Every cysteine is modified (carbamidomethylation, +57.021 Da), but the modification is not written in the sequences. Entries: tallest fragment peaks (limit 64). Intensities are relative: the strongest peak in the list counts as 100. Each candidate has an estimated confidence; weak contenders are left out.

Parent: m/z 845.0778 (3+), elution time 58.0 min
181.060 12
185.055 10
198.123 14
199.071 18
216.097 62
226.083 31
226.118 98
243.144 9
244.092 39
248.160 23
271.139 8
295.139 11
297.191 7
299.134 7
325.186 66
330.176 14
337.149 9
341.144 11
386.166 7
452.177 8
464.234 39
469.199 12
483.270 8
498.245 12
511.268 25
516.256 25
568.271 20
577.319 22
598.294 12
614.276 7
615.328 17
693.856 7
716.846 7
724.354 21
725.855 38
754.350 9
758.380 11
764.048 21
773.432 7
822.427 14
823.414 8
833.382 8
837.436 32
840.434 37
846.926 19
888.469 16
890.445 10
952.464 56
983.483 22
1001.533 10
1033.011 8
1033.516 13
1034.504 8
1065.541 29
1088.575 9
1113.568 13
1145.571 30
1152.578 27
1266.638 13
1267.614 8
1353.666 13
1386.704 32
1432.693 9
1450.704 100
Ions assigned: 198.123 = internal-PQ-CO, 216.097 = a2, 226.083 = b2-H2O, 226.118 = internal-PQ, 244.092 = b2, 248.160 = y2, 299.134 = internal-PSN, 325.186 = internal-PQV, 330.176 = internal-SK(+114.04), 341.144 = b3, 386.166 = internal-PSNS, 452.177 = b4-NH3, 464.234 = y4, 469.199 = b4, 498.245 = internal-WSK(+114.04)-H2O, 511.268 = internal-PQVW, 516.256 = internal-WSK(+114.04), 568.271 = b5, 577.319 = y5, 598.294 = internal-PQVWS, 614.276 = internal-PSNSLD, 615.328 = internal-VWSK(+114.04), 693.856 = y13-CH4SO²⁺, 716.846 = y13-H2O²⁺, 724.354 = y6, 725.855 = y13²⁺, 754.350 = b6, 764.048 = y19³⁺, 837.436 = y7, 840.434 = internal-PQVWSK(+114.04), 846.926 = y14²⁺, 888.469 = y8-CH4SO, 890.445 = y15²⁺, 952.464 = y8, 983.483 = y16²⁺, 1033.011 = y17²⁺, 1033.516 = y17²⁺ M+1, 1065.541 = y9, 1088.575 = y10-CH4SO, 1113.568 = y19-CH4SO²⁺, 1145.571 = y19²⁺, 1152.578 = y10, 1267.614 = b10, 1353.666 = y12, 1386.704 = y13-CH4SO, 1432.693 = y13-H2O, 1450.704 = y13
Sequence: NEPQVWSK(+114.04)PSNSLDLM(+15.99)ISETK - secure, 99%
Mods: a diglycine remnant of ubiquitin on K8 and oxidation on M16; Chemical formula: C108H173N29O39S; Calculated mass: 2532.2166 Da; Explained intensity: 87%; Backbone bonds with an ion: 17 of 20; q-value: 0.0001

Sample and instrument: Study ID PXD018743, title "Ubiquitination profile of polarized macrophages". The sample was obtained from Mus musculus. The sample: material: macrophages; treatment: lipopolysaccharide; extract: K-ε-GG ubiquitin remnant peptide enrichment. Digestion: trypsin. Fragmentation: HCD; instrument: Q Exactive.